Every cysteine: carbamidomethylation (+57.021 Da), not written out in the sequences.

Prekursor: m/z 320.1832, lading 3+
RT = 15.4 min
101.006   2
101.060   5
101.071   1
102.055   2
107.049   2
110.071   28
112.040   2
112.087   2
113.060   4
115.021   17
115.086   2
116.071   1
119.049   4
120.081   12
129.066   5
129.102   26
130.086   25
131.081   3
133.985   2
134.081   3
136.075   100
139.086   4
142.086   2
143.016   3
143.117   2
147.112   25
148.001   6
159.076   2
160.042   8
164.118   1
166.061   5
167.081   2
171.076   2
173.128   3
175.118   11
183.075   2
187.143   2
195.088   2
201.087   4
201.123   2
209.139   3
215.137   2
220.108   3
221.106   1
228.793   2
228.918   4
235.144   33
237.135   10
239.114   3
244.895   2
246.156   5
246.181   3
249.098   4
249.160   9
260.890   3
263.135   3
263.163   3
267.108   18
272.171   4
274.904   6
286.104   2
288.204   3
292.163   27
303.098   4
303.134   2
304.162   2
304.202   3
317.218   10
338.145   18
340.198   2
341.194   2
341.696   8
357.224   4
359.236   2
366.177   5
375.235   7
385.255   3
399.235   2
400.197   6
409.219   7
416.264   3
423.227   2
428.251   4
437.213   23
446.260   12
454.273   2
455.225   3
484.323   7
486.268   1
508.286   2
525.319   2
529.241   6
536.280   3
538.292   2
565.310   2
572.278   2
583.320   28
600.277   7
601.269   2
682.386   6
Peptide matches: {"LYVHEAVK": "99%"}
Calculated mass: 957.5284 Da | Backbone bonds with an ion: 7 of 7 | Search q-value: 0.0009 | Order not fixed by the main ion series: none
Fragment matches: 102.055 [Imm-E]; 110.071 [Imm-H]; 129.102 [y1-H2O]; 130.086 [y1-NH3]; 136.075 [Imm-Y]; 147.112 [y1]; 183.075 [int. EA-H2O]; 201.087 [int. EA]; 209.139 [int. VH-CO]; 237.135 [int. VH]; 239.114 [int. HE-CO]; 246.181 [y2]; 249.098 [int. HE-H2O]; 249.160 [a2]; 267.108 [int. HE]; 292.163 [y5(2+)]; 317.218 [y3]; 338.145 [int. HEA]; 341.696 [y6(2+)]; 366.177 [int. VHE]; 400.197 [int. YVH]; 423.227 [y7(2+)]; 428.251 [y4-H2O]; 437.213 [int. VHEA]; 446.260 [y4]; 529.241 [int. YVHE]; 565.310 [y5-H2O]; 583.320 [y5]; 682.386 [y6]

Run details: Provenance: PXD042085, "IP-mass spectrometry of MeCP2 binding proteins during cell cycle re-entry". Source organism: Mus musculus. Total protein (1 mg) immunoprecipitated overnight at 4 °C with anti-MeCP2 or IgG, captured on Dynabeads, then analysed by LC-MS/MS on a Q Exactive. Sample conditions: strain: NIH3T3; material: cells; time: 9 hours. Proteins were proteolysed with trypsin. Acquisition instrument: Q Exactive.